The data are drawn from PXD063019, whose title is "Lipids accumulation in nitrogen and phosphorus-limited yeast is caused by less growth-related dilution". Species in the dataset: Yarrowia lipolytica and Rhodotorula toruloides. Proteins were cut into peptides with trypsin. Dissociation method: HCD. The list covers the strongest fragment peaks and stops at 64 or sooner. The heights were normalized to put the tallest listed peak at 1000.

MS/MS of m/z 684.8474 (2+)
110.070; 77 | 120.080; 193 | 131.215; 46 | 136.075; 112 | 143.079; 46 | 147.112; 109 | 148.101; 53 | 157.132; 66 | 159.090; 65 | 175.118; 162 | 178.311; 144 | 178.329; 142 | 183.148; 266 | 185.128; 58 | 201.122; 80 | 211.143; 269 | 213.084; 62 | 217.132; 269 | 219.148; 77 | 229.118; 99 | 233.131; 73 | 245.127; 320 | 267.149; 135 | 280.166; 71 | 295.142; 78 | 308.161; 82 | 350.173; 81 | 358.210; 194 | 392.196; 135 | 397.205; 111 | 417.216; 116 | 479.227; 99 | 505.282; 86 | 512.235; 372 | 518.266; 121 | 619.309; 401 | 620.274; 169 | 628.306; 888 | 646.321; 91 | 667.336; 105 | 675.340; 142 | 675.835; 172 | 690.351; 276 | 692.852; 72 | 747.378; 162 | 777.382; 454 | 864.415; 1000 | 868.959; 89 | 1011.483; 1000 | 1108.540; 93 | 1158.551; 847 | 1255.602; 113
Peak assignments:
y1 175.118
y5 417.216
y6 518.266
y7 619.309
y8 690.351
y9 777.382
y10 864.415
y11 1011.483
y12 1158.551
y13 1255.602
y13^2 628.306
b2 211.143
b3 358.210
b4 505.282
a2 183.148
precursor-H2O^2 675.835
internal-PF-CO 217.132
internal-PF 245.127
internal-FF-CO 267.149
internal-FF 295.142
internal-PFF 392.196
internal-PFFS 479.227
imm. F 120.080
Candidate: LPFFSSATTGGGAR, probability 99%
Mods: none
Monoisotopic mass: 1367.6834 Da
Explained intensity: 72%
Cleavages seen: 10 of 13
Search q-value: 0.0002